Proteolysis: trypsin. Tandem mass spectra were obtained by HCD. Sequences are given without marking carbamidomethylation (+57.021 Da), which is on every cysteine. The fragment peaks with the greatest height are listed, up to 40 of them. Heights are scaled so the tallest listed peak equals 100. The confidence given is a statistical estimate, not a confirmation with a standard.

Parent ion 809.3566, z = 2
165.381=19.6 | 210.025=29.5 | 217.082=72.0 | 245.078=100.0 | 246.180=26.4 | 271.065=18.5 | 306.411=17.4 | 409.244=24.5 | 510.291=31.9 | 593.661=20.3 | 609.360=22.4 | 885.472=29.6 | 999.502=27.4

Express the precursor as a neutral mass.
By the relation M = (m/z − 1.00728) × 2, M is 1616.699 Da.

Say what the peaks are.
* 246.180 = y2 +VK
* 409.244 = y3 +Y
* 510.291 = y4 +T
* 609.360 = y5 +V
* 885.472 = y7 +FE
* 999.502 = y8 +N
* 245.078 = b2 +DE
* 217.082 = a2

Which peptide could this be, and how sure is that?
#1 DEMDQNFEVTYVK: 99%